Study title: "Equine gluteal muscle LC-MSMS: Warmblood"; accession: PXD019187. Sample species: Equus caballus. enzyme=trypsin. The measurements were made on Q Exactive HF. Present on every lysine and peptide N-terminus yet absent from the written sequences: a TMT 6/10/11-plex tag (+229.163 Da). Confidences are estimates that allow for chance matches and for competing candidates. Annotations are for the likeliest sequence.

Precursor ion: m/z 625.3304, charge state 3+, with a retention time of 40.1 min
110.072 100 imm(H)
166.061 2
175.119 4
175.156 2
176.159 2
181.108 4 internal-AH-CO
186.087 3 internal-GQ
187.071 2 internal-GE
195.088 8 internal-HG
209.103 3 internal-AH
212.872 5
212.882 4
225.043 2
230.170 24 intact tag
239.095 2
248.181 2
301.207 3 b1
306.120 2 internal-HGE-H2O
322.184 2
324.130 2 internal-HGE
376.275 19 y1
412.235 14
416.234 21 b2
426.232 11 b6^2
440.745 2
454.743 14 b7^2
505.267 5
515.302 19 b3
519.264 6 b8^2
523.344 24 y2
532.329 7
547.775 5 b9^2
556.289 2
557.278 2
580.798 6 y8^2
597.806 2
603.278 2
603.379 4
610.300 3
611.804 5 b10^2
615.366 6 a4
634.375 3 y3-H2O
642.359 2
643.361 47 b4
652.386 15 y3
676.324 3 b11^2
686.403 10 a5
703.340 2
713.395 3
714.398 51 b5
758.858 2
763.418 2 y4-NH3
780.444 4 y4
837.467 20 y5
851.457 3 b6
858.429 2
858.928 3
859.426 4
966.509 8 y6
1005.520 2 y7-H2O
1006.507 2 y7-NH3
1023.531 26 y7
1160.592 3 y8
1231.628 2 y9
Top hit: ADVQAHGEGQEFK
Estimated probability: 99%
Elemental formula: C76[13C]8H130N20[15N]2O26; Calculated monoisotopic mass: 1872.9736 Da; Error: -2.2 ppm; Explained intensity: 85%; Protein match: Inter-alpha-trypsin inhibitor heavy chain H1 (ITIH1, A0A9L0S1S1); Species: Equus caballus; Observed mass: 1872.969 Da; Residues whose order the peaks leave open: none